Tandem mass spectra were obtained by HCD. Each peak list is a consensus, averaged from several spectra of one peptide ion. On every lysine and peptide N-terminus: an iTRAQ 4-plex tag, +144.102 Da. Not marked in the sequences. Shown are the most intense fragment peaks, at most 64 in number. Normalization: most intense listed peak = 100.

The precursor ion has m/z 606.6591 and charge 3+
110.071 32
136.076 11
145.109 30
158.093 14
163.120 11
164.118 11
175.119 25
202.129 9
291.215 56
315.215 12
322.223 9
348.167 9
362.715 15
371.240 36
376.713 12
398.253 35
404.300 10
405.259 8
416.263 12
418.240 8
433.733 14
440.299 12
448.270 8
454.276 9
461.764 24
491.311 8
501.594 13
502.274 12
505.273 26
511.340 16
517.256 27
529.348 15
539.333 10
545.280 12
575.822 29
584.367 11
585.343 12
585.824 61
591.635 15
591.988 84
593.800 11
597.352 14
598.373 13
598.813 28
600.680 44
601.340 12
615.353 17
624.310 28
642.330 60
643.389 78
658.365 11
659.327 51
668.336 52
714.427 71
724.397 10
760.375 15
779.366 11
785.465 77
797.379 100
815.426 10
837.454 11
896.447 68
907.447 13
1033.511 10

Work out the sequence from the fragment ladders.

A neutral mass of 1816.955 Da follows from the precursor at m/z 606.6591 with charge 3+.

Here is the y series, read from the C-terminus and starting from water plus a proton (19.018):
y1 175.119: +156.101 = R
y(n) 418.240: +243.121 = possibly R + S
y(n) 505.273: +87.033 = S
y(n) 668.336: +163.063 = Y
y(n) 797.379: +129.043 = E
y(n) 896.447: +99.068 = V
y(n) 1033.511: +137.064 = H
Delta mass, final y ion to intact peptide (MH+): 784.45 = a gap, not read here

The b series goes from the N-terminus, and its starting value is a proton (1.007):
b1 202.129: +201.122 = G with the terminal +144.10
b2 315.215: +113.086 = L/I
b3 416.263: +101.048 = T
b4 529.348: +113.085 = L/I
b5 643.389: +114.041 = N
b6 714.427: +71.038 = A
b7 785.465: +71.038 = A

Putting the steps together: GLTLNAAHVEYS[243.121]R. This is not a full sequence. L stands for leucine or isoleucine, which have the same mass.

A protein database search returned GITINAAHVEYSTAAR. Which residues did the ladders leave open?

- TAA: calculated 243.122, observed 243.121
Its calculated mass is 1816.955 Da, and the precursor gives 1816.955.

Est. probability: 0.99
Fragment annotation: 110.07 Imm-H; 136.08 Imm-Y; 145.11 whole tag; 158.09 y1-NH3+; 175.12 y1+; 202.13 b1+; 315.22 b2+; 398.25 b3-H2O+; 416.26 b3+; 418.24 y4+; 461.76 b8++; 505.27 y5+; 511.34 b4-H2O+; 517.26 y9++; 529.35 b4+; 575.82 b10++; 643.39 b5+; 668.34 y6+; 714.43 b6+; 779.37 y7-H2O+; 785.47 b7+; 797.38 y7+; 896.45 y8+; 1033.51 y9+